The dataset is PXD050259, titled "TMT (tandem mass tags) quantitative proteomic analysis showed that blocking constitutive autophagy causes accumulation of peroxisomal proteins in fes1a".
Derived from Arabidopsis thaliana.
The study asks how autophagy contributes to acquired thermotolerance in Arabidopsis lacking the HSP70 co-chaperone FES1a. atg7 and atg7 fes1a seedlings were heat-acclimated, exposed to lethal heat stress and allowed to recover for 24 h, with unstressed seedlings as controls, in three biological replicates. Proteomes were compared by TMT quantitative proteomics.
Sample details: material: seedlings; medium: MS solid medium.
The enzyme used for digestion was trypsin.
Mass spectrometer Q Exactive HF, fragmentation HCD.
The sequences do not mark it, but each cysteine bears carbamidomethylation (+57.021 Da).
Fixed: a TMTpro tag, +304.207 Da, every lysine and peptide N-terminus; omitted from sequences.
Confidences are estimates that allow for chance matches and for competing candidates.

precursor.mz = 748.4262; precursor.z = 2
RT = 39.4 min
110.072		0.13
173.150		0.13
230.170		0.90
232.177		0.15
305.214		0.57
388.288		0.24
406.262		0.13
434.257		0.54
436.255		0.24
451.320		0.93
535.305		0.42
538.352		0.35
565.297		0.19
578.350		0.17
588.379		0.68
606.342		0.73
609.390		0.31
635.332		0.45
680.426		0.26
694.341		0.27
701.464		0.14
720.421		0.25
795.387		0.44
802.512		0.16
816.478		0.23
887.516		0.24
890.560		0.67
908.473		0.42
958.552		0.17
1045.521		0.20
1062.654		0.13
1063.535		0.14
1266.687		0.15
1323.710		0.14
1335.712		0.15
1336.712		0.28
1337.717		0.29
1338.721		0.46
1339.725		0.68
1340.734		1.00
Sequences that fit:
1) MEETLHK	0.99
PTMs: only the fixed ones
Intensity explained: 31%
Peak labels:
110.072		0.13 = imm H
173.150		0.13 = unknown
230.170		0.90 = unknown
232.177		0.15 = unknown
305.214		0.57 = whole tag
388.288		0.24 = unknown
406.262		0.13 = unknown
434.257		0.54 = unknown
436.255		0.24 = b1
451.320		0.93 = y1
535.305		0.42 = unknown
538.352		0.35 = unknown
565.297		0.19 = b2
578.350		0.17 = unknown
588.379		0.68 = y2
606.342		0.73 = unknown
609.390		0.31 = unknown
635.332		0.45 = unknown
680.426		0.26 = unknown
694.341		0.27 = b3
701.464		0.14 = y3
720.421		0.25 = unknown
795.387		0.44 = b4
802.512		0.16 = y4
816.478		0.23 = unknown
887.516		0.24 = unknown
890.560		0.67 = unknown
908.473		0.42 = b5
958.552		0.17 = unknown
1045.521		0.20 = b6
1062.654		0.13 = unknown
1063.535		0.14 = unknown
1266.687		0.15 = unknown
1323.710		0.14 = unknown
1335.712		0.15 = unknown
1336.712		0.28 = unknown
1337.717		0.29 = unknown
1338.721		0.46 = unknown
1339.725		0.68 = unknown
1340.734		1.00 = unknown